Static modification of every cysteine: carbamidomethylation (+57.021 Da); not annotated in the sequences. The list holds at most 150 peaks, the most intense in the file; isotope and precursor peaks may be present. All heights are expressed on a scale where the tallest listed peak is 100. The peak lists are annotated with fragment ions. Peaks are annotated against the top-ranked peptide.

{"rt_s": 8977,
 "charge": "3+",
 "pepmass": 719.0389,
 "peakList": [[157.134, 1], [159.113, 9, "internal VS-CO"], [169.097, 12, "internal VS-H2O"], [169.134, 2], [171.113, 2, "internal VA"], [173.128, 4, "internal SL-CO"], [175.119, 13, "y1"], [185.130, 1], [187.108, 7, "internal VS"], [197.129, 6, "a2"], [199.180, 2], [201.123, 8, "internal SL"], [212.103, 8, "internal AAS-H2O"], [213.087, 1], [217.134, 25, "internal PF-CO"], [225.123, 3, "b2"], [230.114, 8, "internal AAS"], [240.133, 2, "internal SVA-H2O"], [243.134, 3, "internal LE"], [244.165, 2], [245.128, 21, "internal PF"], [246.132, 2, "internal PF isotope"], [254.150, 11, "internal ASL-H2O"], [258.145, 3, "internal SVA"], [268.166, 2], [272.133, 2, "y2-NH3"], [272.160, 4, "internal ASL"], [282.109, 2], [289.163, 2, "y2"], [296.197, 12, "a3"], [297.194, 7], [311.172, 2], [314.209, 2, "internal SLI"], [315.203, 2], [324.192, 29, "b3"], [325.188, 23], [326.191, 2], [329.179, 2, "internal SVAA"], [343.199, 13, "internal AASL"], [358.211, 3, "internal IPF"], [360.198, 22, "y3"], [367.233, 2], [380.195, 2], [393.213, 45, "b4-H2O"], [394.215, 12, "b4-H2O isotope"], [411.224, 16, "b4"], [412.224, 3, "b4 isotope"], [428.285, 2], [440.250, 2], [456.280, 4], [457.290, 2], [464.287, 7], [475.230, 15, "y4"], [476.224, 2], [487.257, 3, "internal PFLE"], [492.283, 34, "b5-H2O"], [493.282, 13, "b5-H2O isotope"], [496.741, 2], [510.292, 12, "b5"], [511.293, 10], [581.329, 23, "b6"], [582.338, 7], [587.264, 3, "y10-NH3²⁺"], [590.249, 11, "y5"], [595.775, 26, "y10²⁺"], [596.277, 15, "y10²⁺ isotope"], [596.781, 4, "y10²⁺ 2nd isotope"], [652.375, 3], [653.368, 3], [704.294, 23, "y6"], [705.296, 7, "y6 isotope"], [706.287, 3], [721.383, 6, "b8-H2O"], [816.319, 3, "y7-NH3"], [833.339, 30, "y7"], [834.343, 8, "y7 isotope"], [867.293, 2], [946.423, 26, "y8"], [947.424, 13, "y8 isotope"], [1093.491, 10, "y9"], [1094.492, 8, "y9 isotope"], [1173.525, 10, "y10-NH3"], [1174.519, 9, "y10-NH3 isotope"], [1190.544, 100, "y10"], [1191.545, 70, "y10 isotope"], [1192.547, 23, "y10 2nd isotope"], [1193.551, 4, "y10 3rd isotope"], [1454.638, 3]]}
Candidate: [Gln->pyro-Glu]-QLVSVAASLIPFLENDDANR (prob. 99%)
Calculated mass: 2154.0957 Da | Error: -0.4 ppm | Matched intensity: 88% | Backbone bonds with an ion: 15 of 19 | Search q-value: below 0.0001 | Protein match: DNA-directed RNA polymerase subunit beta (rpoB, Q5LMQ5) | Protein positions: 679-698 | Protein's organism: Ruegeria pomeroyi

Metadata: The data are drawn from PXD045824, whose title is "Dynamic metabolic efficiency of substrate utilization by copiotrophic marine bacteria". Species listed for the study: Alteromonas macleodii and Ruegeria pomeroyi DSS-3. Sample details: strain: DSS-3; material: cells; medium: acetate. Digested with trypsin. The instrument used was Orbitrap Fusion.